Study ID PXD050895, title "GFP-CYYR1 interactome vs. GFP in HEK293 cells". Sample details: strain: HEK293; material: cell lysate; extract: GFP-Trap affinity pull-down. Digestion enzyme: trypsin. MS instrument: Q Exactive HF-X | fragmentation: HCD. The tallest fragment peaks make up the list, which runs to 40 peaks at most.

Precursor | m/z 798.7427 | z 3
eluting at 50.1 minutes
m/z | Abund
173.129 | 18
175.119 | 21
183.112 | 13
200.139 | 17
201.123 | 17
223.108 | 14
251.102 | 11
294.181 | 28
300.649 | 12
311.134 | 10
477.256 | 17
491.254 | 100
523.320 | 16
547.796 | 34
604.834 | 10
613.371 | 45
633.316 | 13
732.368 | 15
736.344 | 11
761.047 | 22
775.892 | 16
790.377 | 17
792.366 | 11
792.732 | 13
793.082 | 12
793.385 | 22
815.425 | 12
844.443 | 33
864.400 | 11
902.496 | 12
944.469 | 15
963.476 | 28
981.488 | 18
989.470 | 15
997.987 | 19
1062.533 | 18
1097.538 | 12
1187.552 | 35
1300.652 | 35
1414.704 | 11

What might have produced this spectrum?
LSAKEDSIHILNEEYETKFK
ID confidence: very strong

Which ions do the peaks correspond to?
491.254 = b_9^2+, 1187.552 = y_9, 1300.652 = y_10, 547.796 = b_10^2+, 844.443 = b_8, 294.181 = y_2, 963.476 = b_9-H2O, 761.047 = y_19^3+, 997.987 = y_16^2+, 981.488 = b_9, 173.129 = a_2, 200.139 = int(AK), 201.123 = b_2, 523.320 = y_4, 775.892 = y_12^2+, 944.469 = y_7, 989.470 = y_16-NH3^2+, 792.732 = precursor-H2O^3+, 183.112 = b_2-H2O, 1097.538 = y_18^2+, 815.425 = y_6, 793.082 = precursor-NH3^3+